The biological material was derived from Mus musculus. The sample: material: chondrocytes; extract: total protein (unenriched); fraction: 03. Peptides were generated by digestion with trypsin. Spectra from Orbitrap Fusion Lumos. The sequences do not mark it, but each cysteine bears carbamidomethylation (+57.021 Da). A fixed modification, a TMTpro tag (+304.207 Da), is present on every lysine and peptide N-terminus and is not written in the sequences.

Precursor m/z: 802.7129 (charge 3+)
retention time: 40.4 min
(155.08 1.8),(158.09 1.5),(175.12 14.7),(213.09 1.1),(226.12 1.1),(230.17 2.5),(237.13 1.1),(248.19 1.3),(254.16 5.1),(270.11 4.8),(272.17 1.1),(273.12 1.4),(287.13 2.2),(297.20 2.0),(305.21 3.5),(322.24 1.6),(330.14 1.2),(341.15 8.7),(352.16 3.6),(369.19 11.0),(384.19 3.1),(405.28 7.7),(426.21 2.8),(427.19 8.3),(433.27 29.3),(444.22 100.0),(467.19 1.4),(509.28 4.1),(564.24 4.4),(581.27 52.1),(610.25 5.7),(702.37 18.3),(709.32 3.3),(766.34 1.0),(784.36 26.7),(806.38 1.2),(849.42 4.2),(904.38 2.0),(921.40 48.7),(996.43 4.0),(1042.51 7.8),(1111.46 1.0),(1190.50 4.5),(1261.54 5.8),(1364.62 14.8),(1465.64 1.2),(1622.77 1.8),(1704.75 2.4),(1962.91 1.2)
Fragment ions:
m/z 175.12: y1
m/z 444.22: y4
m/z 784.36: y8
m/z 996.43: y10
m/z 1111.46: y11
m/z 1364.62: y13
m/z 1704.75: y17
m/z 433.27: b1
m/z 702.37: b4
m/z 1042.51: b8
m/z 1622.77: b13
m/z 1962.91: b17
m/z 158.09: y1-NH3
m/z 273.12: y2-NH3
m/z 330.14: y3-NH3
m/z 426.21: y4-H2O
m/z 427.19: y4-NH3
m/z 766.34: y8-H2O
m/z 405.28: a1
m/z 155.08: int PG
m/z 213.09: int DP
m/z 226.12: int PGA
m/z 254.16: int PR
m/z 270.11: int PGD
m/z 341.15: int DPGA
m/z 369.19: int DPR
m/z 581.27: int PRDPD
m/z 305.21: whole tag
Sequence: QPGDPGADPRDPDPGADPGDR (90%)
PTMs: only the fixed ones
Chemical formula: C93[13C]7H153N29[15N]2O38
Error: +0.0 ppm
Bonds covered: 8 of 20
From protein: A-kinase anchoring protein 17A (Akap17a, A0AAA9WW07)